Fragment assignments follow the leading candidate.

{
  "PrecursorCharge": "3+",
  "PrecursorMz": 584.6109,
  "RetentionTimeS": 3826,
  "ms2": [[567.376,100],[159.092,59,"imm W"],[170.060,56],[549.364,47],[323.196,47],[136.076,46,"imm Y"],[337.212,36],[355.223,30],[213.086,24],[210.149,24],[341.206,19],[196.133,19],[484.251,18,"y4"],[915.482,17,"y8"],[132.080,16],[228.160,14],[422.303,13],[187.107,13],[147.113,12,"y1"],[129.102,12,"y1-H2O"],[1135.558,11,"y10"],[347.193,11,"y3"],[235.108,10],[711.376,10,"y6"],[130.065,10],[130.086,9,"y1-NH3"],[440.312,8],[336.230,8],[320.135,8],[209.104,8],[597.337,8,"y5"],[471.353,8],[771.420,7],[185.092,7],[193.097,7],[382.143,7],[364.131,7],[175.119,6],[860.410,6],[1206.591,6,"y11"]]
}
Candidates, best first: {"WPDFAGYGFNLHAEK": "confident, 99%"}
Monoisotopic mass: 1750.8104 Da | Share of listed intensity explained: 28% | Cleavages seen: 8 of 14 | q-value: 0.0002 | From protein: PDZ domain-containing protein (RRG08_044654, A0AAE1B5H9) | Organism: Elysia crispata

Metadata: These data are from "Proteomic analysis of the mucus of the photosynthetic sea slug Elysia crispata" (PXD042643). Organism(s): Elysia crispata. Digestion of the proteins employed trypsin. Acquisition details: instrument Q Exactive, fragmentation HCD.